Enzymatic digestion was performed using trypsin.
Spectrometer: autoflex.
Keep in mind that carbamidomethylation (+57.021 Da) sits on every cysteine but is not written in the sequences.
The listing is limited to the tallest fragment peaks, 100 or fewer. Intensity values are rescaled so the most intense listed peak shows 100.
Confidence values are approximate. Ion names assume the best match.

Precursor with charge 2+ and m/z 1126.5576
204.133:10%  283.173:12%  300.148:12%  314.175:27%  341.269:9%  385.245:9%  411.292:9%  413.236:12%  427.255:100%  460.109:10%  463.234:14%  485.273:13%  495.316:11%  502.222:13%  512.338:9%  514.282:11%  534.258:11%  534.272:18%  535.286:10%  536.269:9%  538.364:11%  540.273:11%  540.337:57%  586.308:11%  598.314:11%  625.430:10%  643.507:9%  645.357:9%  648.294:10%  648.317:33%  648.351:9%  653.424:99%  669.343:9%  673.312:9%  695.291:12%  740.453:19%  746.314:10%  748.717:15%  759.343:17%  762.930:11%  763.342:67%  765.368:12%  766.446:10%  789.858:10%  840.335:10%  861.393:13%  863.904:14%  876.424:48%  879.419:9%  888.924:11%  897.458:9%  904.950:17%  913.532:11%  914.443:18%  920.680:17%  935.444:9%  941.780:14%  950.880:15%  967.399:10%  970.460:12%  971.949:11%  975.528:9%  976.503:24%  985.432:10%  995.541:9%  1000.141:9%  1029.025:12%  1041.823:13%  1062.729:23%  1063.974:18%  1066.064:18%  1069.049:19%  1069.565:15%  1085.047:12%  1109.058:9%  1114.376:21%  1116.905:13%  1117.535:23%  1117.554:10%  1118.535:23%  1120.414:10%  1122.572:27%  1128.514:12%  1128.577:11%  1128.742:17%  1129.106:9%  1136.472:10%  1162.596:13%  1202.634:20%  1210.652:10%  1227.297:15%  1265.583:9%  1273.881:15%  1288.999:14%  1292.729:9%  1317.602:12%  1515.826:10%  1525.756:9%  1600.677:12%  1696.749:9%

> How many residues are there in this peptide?
The peptide has 20 residues.

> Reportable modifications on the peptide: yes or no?
No, none to report.

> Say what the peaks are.
204.133 is y2 +GK | 534.272 is y5 +GLC | 648.317 is y6 +N | 763.342 is y7 +D | 876.424 is y8 +L | 1122.572 is y10 +FV | 314.175 is b3 +ALE | 427.255 is b4 +L | 540.337 is b5 +L | 653.424 is b6 +I | 740.453 is b7 +S | 746.314 is y7-NH3 | 1265.583 is y11-NH3 | 625.430 is a6 | 1117.554 is precursor-H2O++

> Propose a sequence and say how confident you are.
ALELLISDDCFVLDNGLCGK
Certainty: 99%

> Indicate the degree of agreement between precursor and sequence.
Expected m/z 1126.5505; deviation +6.3 ppm.

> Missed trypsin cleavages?
None present.

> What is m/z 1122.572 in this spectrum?
mz=1122.572; ion=y10; description=the last 10 residues (FVLDNGLCGK), charge 1+

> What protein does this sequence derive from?
Macrophage-capping protein (CAPG, P40121), residues 273 to 292.